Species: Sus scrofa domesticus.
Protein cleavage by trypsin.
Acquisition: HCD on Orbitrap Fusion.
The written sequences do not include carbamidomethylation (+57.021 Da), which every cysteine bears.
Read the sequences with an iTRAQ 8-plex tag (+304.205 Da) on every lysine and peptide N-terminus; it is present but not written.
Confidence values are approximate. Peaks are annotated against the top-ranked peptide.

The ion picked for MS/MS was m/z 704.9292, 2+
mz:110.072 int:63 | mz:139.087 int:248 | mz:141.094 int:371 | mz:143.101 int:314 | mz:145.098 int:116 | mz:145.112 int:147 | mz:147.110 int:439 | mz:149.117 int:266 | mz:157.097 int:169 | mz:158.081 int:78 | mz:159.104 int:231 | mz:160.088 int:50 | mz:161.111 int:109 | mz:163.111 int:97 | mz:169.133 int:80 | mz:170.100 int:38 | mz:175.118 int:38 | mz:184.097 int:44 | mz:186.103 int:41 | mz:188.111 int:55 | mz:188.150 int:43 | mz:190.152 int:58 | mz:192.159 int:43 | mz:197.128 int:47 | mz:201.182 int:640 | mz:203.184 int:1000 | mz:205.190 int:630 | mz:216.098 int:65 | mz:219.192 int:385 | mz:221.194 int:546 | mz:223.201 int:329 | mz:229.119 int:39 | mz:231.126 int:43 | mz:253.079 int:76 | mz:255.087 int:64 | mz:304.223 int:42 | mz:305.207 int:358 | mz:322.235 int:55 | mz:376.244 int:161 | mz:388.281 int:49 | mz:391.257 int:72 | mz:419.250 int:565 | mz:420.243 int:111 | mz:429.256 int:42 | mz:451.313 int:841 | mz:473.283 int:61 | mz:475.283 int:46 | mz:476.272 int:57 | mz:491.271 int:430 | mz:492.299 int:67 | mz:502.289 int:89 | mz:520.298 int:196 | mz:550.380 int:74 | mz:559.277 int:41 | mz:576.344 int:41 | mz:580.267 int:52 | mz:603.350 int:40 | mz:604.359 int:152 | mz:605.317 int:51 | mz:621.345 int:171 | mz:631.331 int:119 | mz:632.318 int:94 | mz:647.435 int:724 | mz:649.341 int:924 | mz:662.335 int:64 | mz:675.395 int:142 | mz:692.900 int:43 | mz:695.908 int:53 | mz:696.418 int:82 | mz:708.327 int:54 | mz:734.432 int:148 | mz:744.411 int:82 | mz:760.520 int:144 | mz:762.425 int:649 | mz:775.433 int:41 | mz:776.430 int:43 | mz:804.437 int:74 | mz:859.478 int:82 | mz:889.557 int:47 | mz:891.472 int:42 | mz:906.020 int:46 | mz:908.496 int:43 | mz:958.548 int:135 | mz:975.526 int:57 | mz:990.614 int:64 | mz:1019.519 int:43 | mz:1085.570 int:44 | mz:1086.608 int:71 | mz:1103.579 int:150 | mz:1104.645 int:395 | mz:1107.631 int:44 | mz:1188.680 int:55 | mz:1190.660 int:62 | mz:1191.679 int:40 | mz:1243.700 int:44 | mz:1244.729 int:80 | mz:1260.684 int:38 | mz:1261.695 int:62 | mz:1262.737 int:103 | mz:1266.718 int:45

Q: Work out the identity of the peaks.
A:
649.34: b3
451.31: y1
647.44: y3
762.43: b4
419.25: b1
520.30: b2
621.35: a3
734.43: a4
760.52: y4
958.55: b6
631.33: b3-H2O
632.32: b3-NH3
502.29: b2-H2O
744.41: b4-H2O
696.42: precursor-NH3²⁺
859.48: b5
550.38: y2
391.26: a1
492.30: a2
990.61: y6
889.56: y5

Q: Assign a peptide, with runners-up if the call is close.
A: NTELPVK - 99%